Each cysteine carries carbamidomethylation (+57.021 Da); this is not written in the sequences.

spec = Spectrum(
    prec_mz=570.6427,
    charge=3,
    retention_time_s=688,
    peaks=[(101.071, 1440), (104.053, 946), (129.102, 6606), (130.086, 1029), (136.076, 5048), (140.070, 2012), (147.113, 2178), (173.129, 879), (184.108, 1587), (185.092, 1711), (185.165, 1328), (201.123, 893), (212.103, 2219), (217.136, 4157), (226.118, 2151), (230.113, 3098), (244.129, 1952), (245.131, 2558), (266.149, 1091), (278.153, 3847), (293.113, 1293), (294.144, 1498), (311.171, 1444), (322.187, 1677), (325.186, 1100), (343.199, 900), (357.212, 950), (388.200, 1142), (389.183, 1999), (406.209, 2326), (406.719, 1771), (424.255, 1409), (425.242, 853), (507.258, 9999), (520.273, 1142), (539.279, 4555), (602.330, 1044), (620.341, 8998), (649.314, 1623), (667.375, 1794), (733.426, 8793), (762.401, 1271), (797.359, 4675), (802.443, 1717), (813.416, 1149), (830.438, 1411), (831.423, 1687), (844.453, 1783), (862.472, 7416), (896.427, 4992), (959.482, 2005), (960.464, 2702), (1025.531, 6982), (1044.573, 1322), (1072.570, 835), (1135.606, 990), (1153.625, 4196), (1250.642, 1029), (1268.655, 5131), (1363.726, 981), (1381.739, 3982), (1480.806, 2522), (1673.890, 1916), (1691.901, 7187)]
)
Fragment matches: y1 147.11 | y2 278.15 | y3 406.21 | y4 507.26 | y5 620.34 | y6 733.43 | y7 862.47 | y8 1025.53 | y9 1153.63 | y10 1268.66 | y11 1381.74 | y12 1480.81 | b2 230.11 | b6²⁺ 343.20 | b10²⁺ 602.33 | y1-H2O 129.10 | y1-NH3 130.09 | y3-H2O 388.20 | y3-NH3 389.18 | y7-H2O 844.45 | y9-H2O 1135.61 | y10-H2O 1250.64 | y11-H2O 1363.73 | b2-H2O 212.10 | b3-H2O 311.17 | b4-H2O 424.26 | b4-NH3 425.24 | b5-H2O 539.28 | b6-H2O 667.38 | b7-H2O 830.44 | b7-NH3 831.42 | b8-H2O 959.48 | b8-NH3 960.46 | b9-H2O 1072.57 | a1 101.07 | int. TV-CO 173.13 | int. TV 201.12 | int. DK 244.13 | int. YE 293.11 | int. LDK 357.21 | int. LDKY 520.27 | immonium M 104.05 | immonium Y 136.08
Rank 1: QTVLDKYELLTQMK, confident
Modifications: none | Formula: C76H128N18O24S | Cleavages seen: 12 of 13 | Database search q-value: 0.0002 | Measured neutral mass: 1708.906 Da | Order taken from the database: Q1-T2

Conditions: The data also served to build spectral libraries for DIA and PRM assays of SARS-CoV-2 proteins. The protein sample was treated with trypsin for digestion. Note that the instrument was Orbitrap Fusion Lumos.